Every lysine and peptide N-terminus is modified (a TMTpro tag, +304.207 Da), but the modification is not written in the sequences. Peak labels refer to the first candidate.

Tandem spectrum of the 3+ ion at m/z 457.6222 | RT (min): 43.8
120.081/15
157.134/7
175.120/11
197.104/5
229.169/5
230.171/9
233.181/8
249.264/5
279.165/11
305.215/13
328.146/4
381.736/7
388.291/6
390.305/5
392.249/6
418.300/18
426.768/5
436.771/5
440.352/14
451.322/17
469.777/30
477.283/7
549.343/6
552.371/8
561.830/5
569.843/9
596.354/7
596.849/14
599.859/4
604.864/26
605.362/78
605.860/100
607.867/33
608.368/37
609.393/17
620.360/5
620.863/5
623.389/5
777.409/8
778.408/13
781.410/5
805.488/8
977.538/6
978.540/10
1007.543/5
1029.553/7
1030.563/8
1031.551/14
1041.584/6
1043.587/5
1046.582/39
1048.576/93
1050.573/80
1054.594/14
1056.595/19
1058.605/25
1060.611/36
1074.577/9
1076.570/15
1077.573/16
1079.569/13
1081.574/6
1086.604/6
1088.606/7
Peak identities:
* 451.322 = y1+ +K
* 552.371 = y2+ +T
* 609.393 = y3+ +G
* 477.283 = y6++ +MGR
* 418.300 = b1+ +L
* 549.343 = b2+ +M
* 381.736 = b4++ +GR
* 805.488 = y5-NH3+
* 390.305 = a1+
* 305.215 = whole tag
Plausible peptides:
1. LMGRGTK	90%
Mods: only the fixed ones | Calculated monoisotopic mass: 1369.8361 Da | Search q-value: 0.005 | Protein match: Myelin proteolipid protein (Plp1, P60202) | Protein positions: 270-276 | Neutral mass: 1369.845 Da | Residues whose order the peaks leave open: G3-R4

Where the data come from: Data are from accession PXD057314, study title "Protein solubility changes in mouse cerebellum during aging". Sample from Mus musculus. Experimental condition: run type: fraction series; material: cerebellum; fraction: 30. The digest was prepared with trypsin. Acquisition details: instrument Orbitrap Exploris 480, fragmentation HCD.